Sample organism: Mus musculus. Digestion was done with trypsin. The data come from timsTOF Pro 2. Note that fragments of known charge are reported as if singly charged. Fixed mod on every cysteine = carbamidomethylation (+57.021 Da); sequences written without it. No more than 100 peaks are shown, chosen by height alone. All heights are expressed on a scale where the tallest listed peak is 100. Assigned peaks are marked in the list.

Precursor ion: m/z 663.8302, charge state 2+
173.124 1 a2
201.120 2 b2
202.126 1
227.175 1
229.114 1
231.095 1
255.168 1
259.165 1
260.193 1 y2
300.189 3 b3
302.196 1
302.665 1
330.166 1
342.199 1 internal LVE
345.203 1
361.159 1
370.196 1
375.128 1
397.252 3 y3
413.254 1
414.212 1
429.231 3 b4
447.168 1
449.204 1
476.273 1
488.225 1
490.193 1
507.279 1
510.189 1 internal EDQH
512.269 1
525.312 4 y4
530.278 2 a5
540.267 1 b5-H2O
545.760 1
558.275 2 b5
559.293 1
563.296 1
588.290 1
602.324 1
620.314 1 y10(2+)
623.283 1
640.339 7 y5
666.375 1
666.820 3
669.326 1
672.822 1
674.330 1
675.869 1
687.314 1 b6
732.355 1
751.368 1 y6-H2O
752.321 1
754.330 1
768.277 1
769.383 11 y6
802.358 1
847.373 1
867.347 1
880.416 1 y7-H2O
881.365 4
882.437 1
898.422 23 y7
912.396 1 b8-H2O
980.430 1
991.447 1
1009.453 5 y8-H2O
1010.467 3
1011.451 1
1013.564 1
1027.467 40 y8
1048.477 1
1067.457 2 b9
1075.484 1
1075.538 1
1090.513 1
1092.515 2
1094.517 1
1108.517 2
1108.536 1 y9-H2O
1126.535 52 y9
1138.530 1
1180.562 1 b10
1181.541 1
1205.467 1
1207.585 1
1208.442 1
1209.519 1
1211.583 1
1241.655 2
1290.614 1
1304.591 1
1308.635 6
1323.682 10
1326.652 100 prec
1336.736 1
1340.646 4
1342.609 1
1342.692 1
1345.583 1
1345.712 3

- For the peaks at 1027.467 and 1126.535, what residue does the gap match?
  Difference 99.068, in line with valine (V) (residue mass 99.068).

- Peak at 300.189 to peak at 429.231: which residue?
  The match is glutamate (E): gap 129.042, residue mass 129.043.

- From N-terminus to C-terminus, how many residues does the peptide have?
  The peptide is 11 residues long.

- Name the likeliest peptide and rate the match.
  SLVEEEDQHLK (prob. 99%)